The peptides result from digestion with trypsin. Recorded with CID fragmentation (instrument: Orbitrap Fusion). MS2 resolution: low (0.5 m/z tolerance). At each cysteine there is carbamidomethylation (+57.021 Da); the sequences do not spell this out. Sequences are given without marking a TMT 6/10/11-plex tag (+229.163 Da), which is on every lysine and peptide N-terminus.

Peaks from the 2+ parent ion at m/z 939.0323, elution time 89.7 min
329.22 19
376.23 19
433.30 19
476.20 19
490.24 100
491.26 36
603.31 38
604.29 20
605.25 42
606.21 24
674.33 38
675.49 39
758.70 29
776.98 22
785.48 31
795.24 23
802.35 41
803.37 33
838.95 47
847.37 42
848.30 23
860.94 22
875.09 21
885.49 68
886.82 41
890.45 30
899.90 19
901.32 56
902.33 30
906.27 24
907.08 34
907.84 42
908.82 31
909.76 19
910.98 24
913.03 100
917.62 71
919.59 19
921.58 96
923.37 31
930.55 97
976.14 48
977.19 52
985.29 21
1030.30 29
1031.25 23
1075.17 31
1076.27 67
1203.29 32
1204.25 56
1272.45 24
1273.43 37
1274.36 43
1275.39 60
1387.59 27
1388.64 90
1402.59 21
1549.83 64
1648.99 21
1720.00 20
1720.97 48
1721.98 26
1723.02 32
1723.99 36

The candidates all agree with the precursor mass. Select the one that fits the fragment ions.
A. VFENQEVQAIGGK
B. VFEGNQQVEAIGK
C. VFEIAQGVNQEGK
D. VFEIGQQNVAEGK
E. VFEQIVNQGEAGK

Option A, VFENQEVQAIGGK.

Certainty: confident
Ions assigned: b1 329.22, y1 376.23, y2 433.30, b2 476.20, y3 490.24, y3 iso1 491.26, y4 603.31, y4 iso1 604.29, b3 605.25, y5 674.33, y6 802.35, b5 847.37, b5 iso1 848.30, y7 901.32, y7 iso1 902.33, y10 1272.45, b10 1387.59